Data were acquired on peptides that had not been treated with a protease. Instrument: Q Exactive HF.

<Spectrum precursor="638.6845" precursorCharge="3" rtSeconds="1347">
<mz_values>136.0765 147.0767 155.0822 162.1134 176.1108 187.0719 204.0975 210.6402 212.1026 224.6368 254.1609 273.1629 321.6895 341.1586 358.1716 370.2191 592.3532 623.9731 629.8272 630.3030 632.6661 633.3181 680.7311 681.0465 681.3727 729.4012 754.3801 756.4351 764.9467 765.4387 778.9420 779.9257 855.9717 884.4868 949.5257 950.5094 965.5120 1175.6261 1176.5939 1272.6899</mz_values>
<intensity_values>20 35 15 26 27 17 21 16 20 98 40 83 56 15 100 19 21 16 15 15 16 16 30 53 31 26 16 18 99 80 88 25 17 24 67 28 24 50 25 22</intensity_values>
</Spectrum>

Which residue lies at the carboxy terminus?
That is glutamine (Q).

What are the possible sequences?
1. RPPPPPPPEPARPAVPGGQ | almost certain, 99%

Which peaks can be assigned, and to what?
358.1716 is y4, 224.6368 is b4^2+, 778.9420 is b15^2+, 273.1629 is b5^2+, 949.5257 is y10, 321.6895 is b6^2+, 1175.6261 is y12, 254.1609 is b2, 147.0767 is y1, 176.1108 is b3^2+, 729.4012 is b14^2+, 965.5120 is b9, 884.4868 is b18^2+, 1272.6899 is y13, 204.0975 is y2, 592.3532 is int(PARPAV), 212.1026 is int(PGG), 370.2191 is b7^2+, 855.9717 is b17^2+, 187.0719 is y2-NH3, 155.0822 is int(PG)

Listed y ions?
y1, y2, y4, y10, y12 and y13.